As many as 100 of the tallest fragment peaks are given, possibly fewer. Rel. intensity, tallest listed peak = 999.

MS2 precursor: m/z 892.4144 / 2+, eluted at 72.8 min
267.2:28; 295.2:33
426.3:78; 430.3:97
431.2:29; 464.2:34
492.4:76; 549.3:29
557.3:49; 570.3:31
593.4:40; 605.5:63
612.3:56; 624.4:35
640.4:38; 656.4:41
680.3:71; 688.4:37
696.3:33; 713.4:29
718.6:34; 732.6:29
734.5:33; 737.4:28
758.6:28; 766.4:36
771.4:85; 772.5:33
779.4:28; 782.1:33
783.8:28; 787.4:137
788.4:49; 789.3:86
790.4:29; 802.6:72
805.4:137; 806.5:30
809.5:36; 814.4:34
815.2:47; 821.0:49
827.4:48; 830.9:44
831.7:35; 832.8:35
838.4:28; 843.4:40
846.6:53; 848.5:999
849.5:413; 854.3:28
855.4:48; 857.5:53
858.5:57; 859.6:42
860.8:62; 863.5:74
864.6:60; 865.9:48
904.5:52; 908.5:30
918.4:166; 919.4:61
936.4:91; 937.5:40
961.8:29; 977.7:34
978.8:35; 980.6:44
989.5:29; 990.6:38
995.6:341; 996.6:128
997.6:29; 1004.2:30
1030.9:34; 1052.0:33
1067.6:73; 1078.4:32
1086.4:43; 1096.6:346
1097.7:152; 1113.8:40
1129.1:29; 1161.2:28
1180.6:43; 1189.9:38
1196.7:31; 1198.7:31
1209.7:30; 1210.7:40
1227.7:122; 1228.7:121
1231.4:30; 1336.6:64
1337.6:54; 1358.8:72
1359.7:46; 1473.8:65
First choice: FFMMMTFPASYPVSK, almost certain
Chemical formula: C85H122N16O20S3
Monoisotopic mass: 1782.8183 Da
Error: -2.3 ppm
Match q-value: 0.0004
Observed mass: 1782.814 Da
Peak identities: 267.2 = a2; 295.2 = b2; 426.3 = b3; 430.3 = y4; 431.2 = y4 isotope; 557.3 = b4; 593.4 = y5; 688.4 = b5; 771.4 = b6-H2O; 772.5 = b6-H2O isotope; 789.3 = b6; 790.4 = b6 isotope; 848.5 = y8; 849.5 = y8 isotope; 918.4 = b7-H2O; 919.4 = b7-H2O isotope; 936.4 = b7; 937.5 = b7 isotope; 995.6 = y9; 996.6 = y9 isotope; 1096.6 = y10; 1097.7 = y10 isotope; 1209.7 = y11-H2O; 1227.7 = y11; 1336.6 = b11-H2O; 1337.6 = b11-H2O isotope; 1358.8 = y12; 1359.7 = y12 isotope

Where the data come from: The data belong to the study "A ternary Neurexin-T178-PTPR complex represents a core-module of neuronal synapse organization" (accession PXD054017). Organisms in this study: Mus musculus and Rattus norvegicus. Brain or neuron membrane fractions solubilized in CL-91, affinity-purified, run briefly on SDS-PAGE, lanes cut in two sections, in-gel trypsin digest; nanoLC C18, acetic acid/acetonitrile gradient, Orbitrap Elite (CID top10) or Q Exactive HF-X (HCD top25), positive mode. The sample: material: brain membrane fraction; genotype: NRX3 knockout; treatment: affinity purification with anti-NRX3; method: Orbitrap Elite, CID top10. Protein digestion was performed with trypsin. Fragmentation was carried out by CID. Expect fragment mass errors of up to 0.5 m/z.